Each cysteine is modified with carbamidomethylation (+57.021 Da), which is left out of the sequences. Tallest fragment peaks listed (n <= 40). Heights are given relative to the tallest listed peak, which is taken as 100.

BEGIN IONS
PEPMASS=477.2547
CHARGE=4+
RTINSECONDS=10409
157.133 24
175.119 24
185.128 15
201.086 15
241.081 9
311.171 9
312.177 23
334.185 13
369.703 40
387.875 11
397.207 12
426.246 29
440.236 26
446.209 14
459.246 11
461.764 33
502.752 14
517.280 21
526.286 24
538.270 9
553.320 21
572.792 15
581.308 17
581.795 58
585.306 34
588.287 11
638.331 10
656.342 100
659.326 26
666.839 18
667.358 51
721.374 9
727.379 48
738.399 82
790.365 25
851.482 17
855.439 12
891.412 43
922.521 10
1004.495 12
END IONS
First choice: KPLMDAAQEAIANLQHR (confident, 99%)
Modifications: none; Formula: C81H136N26O25S; Monoisotopic mass: 1904.9891 Da; Explained intensity: 76%; Backbone bonds with an ion: 12 of 16; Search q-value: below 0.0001; Observed mass: 1904.990 Da
Fragment assignments:
b6: 656.342
y6: 738.399
y10-NH3(2+): 581.795
y5: 667.358
b7: 727.379
y6(2+): 369.703
b5: 585.306
y8(2+): 461.764
y7(2+): 426.246
y3: 440.236
int. AI-CO: 157.133
y1: 175.119
y9(2+): 526.286
y2: 312.177
y4: 553.320
y9-H2O(2+): 517.280
y10-H2O(2+): 581.308
y7: 851.482
int. EA: 201.086
int. AI: 185.128
y5(2+): 334.185
b8: 855.439
b6-H2O: 638.331
y8: 922.521
y6-NH3: 721.374
Looks chimeric with: VGLSALTMAEHFR (3+, m/z 477.92): y3 459.246, y4 588.287, y5 659.326, y6 790.365, y7 891.412, y8 1004.495

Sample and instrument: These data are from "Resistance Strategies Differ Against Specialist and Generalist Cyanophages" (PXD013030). Conditions of this sample: organism: Synechococcus; treatment: uninfected. For digestion, trypsin was used. Measured on Q Exactive (HCD).